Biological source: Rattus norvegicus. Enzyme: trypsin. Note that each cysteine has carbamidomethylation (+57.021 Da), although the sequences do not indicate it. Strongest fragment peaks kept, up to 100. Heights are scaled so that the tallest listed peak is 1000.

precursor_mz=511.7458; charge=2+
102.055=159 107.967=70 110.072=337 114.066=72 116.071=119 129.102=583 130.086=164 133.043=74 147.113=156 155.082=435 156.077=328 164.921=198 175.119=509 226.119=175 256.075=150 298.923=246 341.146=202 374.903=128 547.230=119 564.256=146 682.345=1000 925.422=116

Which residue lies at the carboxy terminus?
Arginine (R)

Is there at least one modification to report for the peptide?
None.

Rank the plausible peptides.
1) PGADPCLHR 99%

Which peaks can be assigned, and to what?
110.072 -> imm. H, 133.043 -> imm. C(cam), 155.082 -> b2, 175.119 -> y1, 226.119 -> b3, 341.146 -> b4, 682.345 -> y5

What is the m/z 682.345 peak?
Ion: y5. m/z: 682.345. Corresponds to the last 5 residues (PCLHR), charge 1+.

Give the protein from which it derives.
Pro-epidermal growth factor (Egf, P07522), residues 742 to 750.

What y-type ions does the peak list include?
y1 and y5.

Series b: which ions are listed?
b2, b3 and b4.